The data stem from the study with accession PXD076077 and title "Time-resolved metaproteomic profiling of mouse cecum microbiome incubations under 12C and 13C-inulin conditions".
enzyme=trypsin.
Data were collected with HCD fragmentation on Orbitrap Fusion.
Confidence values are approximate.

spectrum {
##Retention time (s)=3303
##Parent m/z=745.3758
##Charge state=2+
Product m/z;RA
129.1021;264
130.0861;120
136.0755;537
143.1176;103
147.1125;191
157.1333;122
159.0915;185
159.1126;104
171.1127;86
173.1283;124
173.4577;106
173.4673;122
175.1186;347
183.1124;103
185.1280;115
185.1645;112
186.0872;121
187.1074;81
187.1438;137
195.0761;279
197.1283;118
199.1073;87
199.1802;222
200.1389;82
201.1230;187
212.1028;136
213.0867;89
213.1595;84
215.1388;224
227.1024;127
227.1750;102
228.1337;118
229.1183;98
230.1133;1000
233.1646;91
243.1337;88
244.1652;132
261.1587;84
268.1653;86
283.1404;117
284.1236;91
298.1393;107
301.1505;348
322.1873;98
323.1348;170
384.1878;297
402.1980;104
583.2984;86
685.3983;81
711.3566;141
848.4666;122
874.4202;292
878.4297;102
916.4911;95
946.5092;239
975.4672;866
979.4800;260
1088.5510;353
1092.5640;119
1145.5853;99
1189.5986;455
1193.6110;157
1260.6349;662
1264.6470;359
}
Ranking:
1. TQATITYQNFFR - 0.99
Formula: C68H100N18O20
Share of listed intensity explained: 53%
Precursor neutral mass: 1488.737 Da
Fragment annotation:
y1	175.1186
y2	322.1873
y4	583.2984
y5	711.3566
y6	874.4202
y7	975.4672
y8	1088.5510
y9	1189.5986
y10	1260.6349
b2	230.1133
b3	301.1505
b4	402.1980
b2-H2O	212.1028
b2-NH3	213.0867
b3-H2O	283.1404
b3-NH3	284.1236
b4-H2O	384.1878
int TI-CO	187.1438
int TI-H2O	197.1283
int TI	215.1388
immonium Y	136.0755